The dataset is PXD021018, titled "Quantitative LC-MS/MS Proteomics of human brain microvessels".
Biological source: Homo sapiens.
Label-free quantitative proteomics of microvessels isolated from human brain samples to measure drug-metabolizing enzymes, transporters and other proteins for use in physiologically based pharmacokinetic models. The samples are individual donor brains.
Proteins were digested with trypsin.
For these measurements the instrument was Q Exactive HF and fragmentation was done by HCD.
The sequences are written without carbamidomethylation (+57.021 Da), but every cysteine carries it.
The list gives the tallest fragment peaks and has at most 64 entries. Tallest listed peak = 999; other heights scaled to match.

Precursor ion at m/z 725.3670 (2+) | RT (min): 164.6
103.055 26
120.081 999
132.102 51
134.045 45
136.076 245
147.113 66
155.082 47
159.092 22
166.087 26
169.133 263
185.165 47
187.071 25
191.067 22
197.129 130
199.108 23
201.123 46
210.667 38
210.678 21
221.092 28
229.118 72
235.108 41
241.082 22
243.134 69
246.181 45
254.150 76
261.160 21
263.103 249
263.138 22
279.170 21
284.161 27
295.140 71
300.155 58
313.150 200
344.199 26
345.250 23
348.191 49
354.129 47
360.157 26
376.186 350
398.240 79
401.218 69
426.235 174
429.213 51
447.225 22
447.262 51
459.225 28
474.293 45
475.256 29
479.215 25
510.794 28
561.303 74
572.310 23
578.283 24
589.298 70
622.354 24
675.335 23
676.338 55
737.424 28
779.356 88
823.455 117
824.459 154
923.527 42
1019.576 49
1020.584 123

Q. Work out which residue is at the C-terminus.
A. Aspartate (D).

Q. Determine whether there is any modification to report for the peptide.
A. None to report.

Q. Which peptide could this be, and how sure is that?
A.
- FDLVPVPTNLYGD (0.99)

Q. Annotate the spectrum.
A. 134.045 -> y1; 191.067 -> y2; 354.129 -> y3; 779.356 -> y7; 263.103 -> b2; 376.186 -> b3; 475.256 -> b4; 572.310 -> b5; 235.108 -> a2; 348.191 -> a3; 447.262 -> a4; 169.133 -> internal VP-CO; 197.129 -> internal VP; 199.108 -> internal PT; 201.123 -> internal DL-CO; 221.092 -> internal YG; 229.118 -> internal DL; 295.140 -> internal PTN-H2O; 313.150 -> internal PTN; 426.235 -> internal PTNL; 589.298 -> internal PTNLY; 622.354 -> internal PVPTNL; 120.081 -> F immonium; 136.076 -> Y immonium

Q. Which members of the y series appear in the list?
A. y1, y2, y3 and y7.

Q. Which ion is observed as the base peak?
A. m/z: 120.081 | Ion: F immonium | Description: the immonium ion of phenylalanine